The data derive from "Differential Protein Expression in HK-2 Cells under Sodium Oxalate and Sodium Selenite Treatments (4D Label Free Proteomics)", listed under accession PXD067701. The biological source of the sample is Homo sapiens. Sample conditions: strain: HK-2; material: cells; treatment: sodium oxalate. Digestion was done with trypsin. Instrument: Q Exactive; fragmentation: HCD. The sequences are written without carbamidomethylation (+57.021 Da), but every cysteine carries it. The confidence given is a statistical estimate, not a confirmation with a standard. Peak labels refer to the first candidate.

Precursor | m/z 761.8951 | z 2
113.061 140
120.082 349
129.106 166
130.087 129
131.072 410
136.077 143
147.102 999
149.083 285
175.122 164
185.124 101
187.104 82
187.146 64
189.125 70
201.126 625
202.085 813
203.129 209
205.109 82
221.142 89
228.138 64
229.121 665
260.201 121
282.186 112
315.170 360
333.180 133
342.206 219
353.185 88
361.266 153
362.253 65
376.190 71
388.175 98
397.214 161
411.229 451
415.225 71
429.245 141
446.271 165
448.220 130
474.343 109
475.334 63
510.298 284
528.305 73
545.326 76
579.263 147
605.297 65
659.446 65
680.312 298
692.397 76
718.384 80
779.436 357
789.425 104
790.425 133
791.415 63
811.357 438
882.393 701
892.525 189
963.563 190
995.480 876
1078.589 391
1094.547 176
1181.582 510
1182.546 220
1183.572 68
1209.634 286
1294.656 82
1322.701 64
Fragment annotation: y1 at 175.122, a2 at 201.126, b2 at 229.121, b3 at 342.206, b4-18 at 411.229, b4 at 429.245, y4 at 448.220, b5-18 at 510.298, b5 at 528.305, y5 at 579.263, y6 at 680.312, y7 at 811.357, y8 at 882.393, y9 at 995.480, y10 at 1094.547, y11 at 1181.582, y12 at 1294.656
Interpretation: DIISVLAMTMSGER
ID confidence: very high, 99%
Formula: C63H111N17O22S2
Calculated monoisotopic mass: 1521.7531 Da
Precursor error: +14.8 ppm
Backbone bonds with an ion: 10 of 13
Precursor neutral mass: 1521.776 Da